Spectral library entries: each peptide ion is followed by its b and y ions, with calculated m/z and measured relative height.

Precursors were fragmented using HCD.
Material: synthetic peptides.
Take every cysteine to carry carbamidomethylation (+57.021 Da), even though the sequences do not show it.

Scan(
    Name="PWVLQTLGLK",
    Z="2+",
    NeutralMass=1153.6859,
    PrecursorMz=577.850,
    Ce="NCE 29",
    peakList=[(147.113,23,"y1+"),(260.197,5,"y2+"),(284.139,96,"b2+"),(317.218,9,"y3+"),(383.208,41,"b3+"),(430.302,5,"y4+"),(496.292,7,"b4+"),(529.324,7,"y9++"),(531.350,7,"y5+"),(659.409,18,"y6+"),(725.398,5,"b6+"),(772.493,57,"y7+"),(871.561,100,"y8+"),(1057.641,31,"y9+")]
)

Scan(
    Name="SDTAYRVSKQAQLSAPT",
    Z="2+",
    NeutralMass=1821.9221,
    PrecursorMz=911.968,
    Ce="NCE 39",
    peakList=[(120.066,1,"y1+"),(203.066,20,"b2+"),(217.118,100,"y2+"),(288.155,6,"y3+"),(304.114,15,"b3+"),(375.151,8,"b4+"),(488.271,1,"y5+"),(538.214,3,"b5+"),(568.788,6,"b10++"),(604.307,7,"b11++"),(668.336,2,"b12++"),(694.315,21,"b6+"),(793.384,10,"b7+"),(852.439,7,"b16++"),(880.416,17,"b8+"),(1008.511,14,"b9+"),(1136.569,7,"b10+"),(1207.607,7,"b11+"),(1335.665,4,"b12+"),(1448.749,1,"b13+"),(1448.786,1,"y13+"),(1535.781,2,"b14+"),(1606.818,2,"b15+")]
)

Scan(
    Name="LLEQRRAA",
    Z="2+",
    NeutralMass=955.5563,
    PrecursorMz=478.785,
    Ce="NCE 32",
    peakList=[(161.092,4,"y2+"),(227.175,30,"b2+"),(301.180,100,"y5++"),(317.193,12,"y3+"),(398.743,31,"b6++"),(422.243,14,"y7++"),(434.262,7,"b7++")]
)